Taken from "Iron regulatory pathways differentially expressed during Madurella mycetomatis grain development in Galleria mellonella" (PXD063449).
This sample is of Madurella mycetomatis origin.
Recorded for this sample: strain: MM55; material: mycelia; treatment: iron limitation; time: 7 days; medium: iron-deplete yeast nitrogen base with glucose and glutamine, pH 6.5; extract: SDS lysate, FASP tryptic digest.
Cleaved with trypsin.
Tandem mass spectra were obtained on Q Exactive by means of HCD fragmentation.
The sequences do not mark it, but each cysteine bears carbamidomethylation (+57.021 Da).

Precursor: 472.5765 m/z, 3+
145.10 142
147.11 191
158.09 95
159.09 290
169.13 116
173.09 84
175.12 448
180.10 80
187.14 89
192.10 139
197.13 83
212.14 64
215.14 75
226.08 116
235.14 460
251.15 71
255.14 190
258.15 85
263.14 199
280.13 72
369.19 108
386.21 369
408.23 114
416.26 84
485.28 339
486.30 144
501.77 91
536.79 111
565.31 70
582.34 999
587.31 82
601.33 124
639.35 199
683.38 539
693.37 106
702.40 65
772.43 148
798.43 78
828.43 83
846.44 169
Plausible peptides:
  NQTAWGNEALRR [90%]
Modifications: none
Mass error: +0.8 ppm
Explained intensity: 19%
Bonds covered: 4 of 11
Protein match: sphingolipid C(9)-methyltransferase (MMYC01_205964, A0A175W1N5)
Location: 308-319
Species: Madurella mycetomatis
Neutral mass: 1414.708 Da
Order not shown by the fragments: N1-Q2, A4-W5, G6-R11
Ion assignments: 158.09 (y1-NH3), 159.09 (immonium W), 175.12 (y1), 226.08 (b2-NH3), 408.23 (y7^2), 536.79 (y9^2), 587.31 (y10^2), 798.43 (y7-NH3)
Another precursor seems to contribute: VYTPVGGPR [z=2] - 263.14 (b2), 386.21 (y4), 485.28 (y5), 582.34 (y6), 683.38 (y7), 846.44 (y8)